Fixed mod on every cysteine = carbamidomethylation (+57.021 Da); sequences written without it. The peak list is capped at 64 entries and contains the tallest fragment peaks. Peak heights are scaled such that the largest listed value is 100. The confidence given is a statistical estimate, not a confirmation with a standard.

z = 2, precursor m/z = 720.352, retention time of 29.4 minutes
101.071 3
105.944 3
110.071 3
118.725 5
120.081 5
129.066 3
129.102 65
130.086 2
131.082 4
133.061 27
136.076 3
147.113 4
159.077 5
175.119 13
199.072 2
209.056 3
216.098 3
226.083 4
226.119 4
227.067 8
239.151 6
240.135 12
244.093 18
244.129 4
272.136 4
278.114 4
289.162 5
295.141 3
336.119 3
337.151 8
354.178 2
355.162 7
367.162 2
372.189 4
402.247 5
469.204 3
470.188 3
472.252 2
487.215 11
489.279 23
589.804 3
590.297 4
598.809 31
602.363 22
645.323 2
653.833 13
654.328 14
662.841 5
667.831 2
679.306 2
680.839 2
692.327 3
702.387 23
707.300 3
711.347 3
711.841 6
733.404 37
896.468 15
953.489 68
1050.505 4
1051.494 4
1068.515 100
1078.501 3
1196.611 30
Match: DQKDGYMLSLNR (secure, 99%)
PTMs: none | Formula: C60H98N18O21S | Monoisotopic mass: 1438.6875 Da | Share of listed intensity explained: 71% | Observed mass: 1438.689 Da
Identified fragments:
1068.515 → y9
953.489 → y8
733.404 → y6
598.809 → y10²⁺
1196.611 → y10
489.279 → y4
602.363 → y5
244.093 → b2
896.468 → y7
654.328 → y11-NH3²⁺
175.119 → y1
653.833 → y11-H2O²⁺
487.215 → b4
227.067 → b2-NH3
355.162 → b3-NH3
711.841 → p-NH3²⁺
289.162 → y2
402.247 → y3
662.841 → y11²⁺
244.129 → int KD
226.083 → b2-H2O
590.297 → y10-NH3²⁺
272.136 → y2-NH3
372.189 → b3
1051.494 → y9-NH3
1050.505 → y9-H2O
589.804 → y10-H2O²⁺
336.119 → int DGY
469.204 → b4-H2O
711.347 → p-H2O²⁺
216.098 → a2
101.071 → imm. Q
470.188 → b4-NH3
136.076 → imm. Y
707.300 → b6
679.306 → a6
472.252 → y4-NH3
354.178 → b3-H2O

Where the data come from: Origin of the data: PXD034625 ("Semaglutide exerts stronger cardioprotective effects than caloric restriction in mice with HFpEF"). Species of origin: Mus musculus. Experimental condition: material: blood plasma. Proteolytic enzyme: trypsin. Fragmented using HCD.